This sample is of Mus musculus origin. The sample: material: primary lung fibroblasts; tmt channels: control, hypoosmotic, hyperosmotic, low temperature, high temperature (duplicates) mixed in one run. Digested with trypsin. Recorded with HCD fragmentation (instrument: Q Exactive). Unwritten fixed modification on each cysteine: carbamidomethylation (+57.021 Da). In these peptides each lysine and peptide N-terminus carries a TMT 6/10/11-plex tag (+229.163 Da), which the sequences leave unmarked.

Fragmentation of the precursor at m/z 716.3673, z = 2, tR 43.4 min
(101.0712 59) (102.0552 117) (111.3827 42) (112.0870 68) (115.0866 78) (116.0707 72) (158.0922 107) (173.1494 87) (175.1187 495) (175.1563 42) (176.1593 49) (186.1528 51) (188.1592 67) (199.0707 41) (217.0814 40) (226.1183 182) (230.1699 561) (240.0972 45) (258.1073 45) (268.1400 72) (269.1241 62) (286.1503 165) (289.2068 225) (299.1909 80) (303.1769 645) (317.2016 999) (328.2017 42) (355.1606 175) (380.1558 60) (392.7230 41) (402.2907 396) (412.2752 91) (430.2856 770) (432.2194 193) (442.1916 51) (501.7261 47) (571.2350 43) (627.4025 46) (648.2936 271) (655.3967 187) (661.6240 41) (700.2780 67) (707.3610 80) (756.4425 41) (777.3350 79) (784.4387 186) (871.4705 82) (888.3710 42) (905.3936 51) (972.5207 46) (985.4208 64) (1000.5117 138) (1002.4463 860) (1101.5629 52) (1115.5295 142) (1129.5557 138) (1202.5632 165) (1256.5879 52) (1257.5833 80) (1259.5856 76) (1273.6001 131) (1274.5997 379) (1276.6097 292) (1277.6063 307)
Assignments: y1 +R 175.1187; y2 +Q 303.1769; y3 +E 432.2194; y5 +SE 648.2936; y6 +E 777.3350; y7 +Q 905.3936; y8 +P 1002.4463; y8++ 501.7261; y9 +L 1115.5295; b1 +S 317.2016; b2 +L 430.2856; b4 +PQ 655.3967; b5 +E 784.4387; b6 +S 871.4705; b7 +E 1000.5117; b8 +E 1129.5557; y1-NH3 158.0922; y2-NH3 286.1503; y7-NH3 888.3710; y8-NH3 985.4208; b2-H2O 412.2752; a1 289.2068; a2 402.2907; a4 627.4025; a5 756.4425; a7 972.5207; a8 1101.5629; parent-H2O++ 707.3610; internal-ES-H2O 199.0707; internal-ES 217.0814; internal-PQ 226.1183; internal-QE-H2O 240.0972; internal-QE 258.1073; internal-PQE 355.1606; internal-PQES 442.1916; internal-PQESE 571.2350; internal-PQESEE 700.2780; imm Q 101.0712; imm E 102.0552; imm R-NH3 112.0870; tag ion 230.1699
Rank 1: SLPQESEEQR
Confidence in the match: almost certain, 99%
Modified residues: only the fixed ones
Theoretical neutral mass: 1430.7204 Da
Mass error: -0.3 ppm
Matched intensity: 77%
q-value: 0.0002
Organism: Mus musculus
Neutral mass: 1430.720 Da
Order not shown by the fragments: none